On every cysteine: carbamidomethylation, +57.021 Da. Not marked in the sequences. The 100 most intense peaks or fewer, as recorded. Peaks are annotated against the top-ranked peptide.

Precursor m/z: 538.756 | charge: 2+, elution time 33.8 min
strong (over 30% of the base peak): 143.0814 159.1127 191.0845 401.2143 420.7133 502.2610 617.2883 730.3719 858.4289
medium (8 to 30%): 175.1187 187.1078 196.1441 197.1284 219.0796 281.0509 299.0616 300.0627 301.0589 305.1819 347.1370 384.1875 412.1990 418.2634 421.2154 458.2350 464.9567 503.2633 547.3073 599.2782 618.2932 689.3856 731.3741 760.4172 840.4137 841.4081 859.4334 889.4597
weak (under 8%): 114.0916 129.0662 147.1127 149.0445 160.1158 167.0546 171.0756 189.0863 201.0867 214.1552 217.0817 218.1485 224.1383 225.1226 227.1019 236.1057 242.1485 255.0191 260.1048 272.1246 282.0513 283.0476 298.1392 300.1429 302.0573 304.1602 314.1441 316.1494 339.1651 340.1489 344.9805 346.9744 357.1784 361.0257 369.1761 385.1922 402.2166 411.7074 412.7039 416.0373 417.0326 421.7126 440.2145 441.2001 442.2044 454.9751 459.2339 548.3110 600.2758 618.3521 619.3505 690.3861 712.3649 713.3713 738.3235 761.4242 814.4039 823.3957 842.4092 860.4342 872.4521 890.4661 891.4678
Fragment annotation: y4 (502.2610); y5 (617.2883); y6 (730.3719); y7-H2O^2+ (420.7133); y3 (401.2143); a2 (191.0845); y7 (858.4289); b2 (219.0796); y4 isotope (503.2633); y7-H2O^2+ isotope (421.2154); y1 (175.1187); y6 isotope (731.3741); y7-NH3 (841.4081); y7 isotope (859.4334); b3 (347.1370); y5 isotope (618.2932); y7-H2O (840.4137); y3-NH3 (384.1875); y5-H2O (599.2782); y3 isotope (402.2166); y7-NH3 isotope (842.4092); internal QL-CO (214.1552); internal MQ (260.1048); y6-H2O (712.3649); internal DT (217.0817); y5-H2O^2+ (300.1429); y5-H2O isotope (600.2758); y6-H2O isotope (713.3713); internal DT-CO (189.0863); internal PE (227.1019); y6-NH3^2+ (357.1784); internal QL (242.1485); y7 2nd isotope (860.4342); y2 (304.1602); y3-NH3 isotope (385.1922)
Candidate sequences:
* SMQLDTPER (0.99)
PTMs: none | Formula: C43H73N13O17S | Matched intensity: 57% | Residues the ladder does not order: S1-M2

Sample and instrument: The biological material was derived from Homo sapiens. Precursor fragmentation: HCD.